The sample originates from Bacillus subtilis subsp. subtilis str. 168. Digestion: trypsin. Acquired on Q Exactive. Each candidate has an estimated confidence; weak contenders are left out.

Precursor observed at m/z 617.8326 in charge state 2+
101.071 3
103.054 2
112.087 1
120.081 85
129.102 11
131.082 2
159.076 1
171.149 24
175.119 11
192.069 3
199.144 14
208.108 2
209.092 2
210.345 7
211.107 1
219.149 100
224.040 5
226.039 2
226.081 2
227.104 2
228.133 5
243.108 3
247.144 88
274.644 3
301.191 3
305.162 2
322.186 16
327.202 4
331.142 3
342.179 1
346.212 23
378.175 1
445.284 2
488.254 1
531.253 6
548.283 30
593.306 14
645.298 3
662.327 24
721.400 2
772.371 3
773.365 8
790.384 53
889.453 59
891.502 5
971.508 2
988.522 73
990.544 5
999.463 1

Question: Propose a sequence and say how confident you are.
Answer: FVVVQNPEFR
Probability correct: 99%

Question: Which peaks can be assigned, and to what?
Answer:
mz,ion
101.07,imm Q
112.09,imm R-17
120.08,imm F
171.15,VV-28 internal
175.12,y1
199.14,VV internal
209.09,PE-18 internal
219.15,a2
227.10,PE internal
228.13,VQ internal
243.11,QN internal
247.14,b2
305.16,y2-17
322.19,y2
327.20,VVQ internal
342.18,VQN internal
346.21,b3
445.28,b4
531.25,y4-17
548.28,y4
645.30,y5-17
662.33,y5
772.37,y6-18
773.37,y6-17
790.38,y6
889.45,y7
988.52,y8

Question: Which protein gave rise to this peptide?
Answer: Putative NAD(P)H nitroreductase YfkO (yfkO, O34475), residues 53 to 62.